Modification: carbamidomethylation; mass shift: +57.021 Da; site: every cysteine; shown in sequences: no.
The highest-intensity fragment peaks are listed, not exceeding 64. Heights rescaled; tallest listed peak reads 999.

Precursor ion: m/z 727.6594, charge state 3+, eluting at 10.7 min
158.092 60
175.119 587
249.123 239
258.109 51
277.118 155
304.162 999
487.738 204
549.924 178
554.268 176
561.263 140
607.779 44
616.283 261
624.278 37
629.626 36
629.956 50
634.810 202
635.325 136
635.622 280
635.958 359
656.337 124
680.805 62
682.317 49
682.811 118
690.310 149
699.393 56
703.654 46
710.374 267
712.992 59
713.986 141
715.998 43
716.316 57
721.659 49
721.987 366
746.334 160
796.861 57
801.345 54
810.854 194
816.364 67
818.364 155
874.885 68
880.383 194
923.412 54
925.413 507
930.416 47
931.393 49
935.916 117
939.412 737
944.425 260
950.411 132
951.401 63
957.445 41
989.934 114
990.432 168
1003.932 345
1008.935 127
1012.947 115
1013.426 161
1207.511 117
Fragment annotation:
y1-NH3	158.092
y1	175.119
a2	249.123
int(EQ)	258.109
b2	277.118
y2	304.162
y7^2	487.738
y4	561.263
y9-NH3^2	607.779
y9^2	616.283
y14^3	635.622
y14^3 M+1	635.958
y10^2	680.805
b10^2	682.317
b5	690.310
prec-H2O^3	721.659
prec-NH3^3	721.987
b11^2	746.334
y6-NH3	801.345
b12^2	810.854
y6	818.364
b13^2	874.885
y13-NH3^2	880.383
b14-H2O^2	930.416
b14^2	939.412
y14-NH3^2	944.425
b7	950.411
y7-NH3	957.445
b15^2	1003.932
y15-NH3^2	1008.935
b9	1207.511
First choice: FEQERMEQERQEQEER (near certain)
PTMs: none
Elemental formula: C87H137N29O35S
Precursor error: +0.5 ppm
Matched intensity: 68%
Cleavages seen: 11 of 15
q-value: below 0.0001
From protein: Drebrin (DBN1, Q16643)
Residues: 206-221
Protein's organism: Homo sapiens
Observed mass: 2179.956 Da
Residues the ladder does not order: F1-E2, Q3-R5, Q8-E9

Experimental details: The sample was taken from Homo sapiens. Experimental condition: material: cell-derived xenograft tumor; extract: HA-agarose immunoprecipitate, tryptic digest. Protease used: trypsin. Mass spectrometer: Q Exactive HF. Fragmentation method: HCD.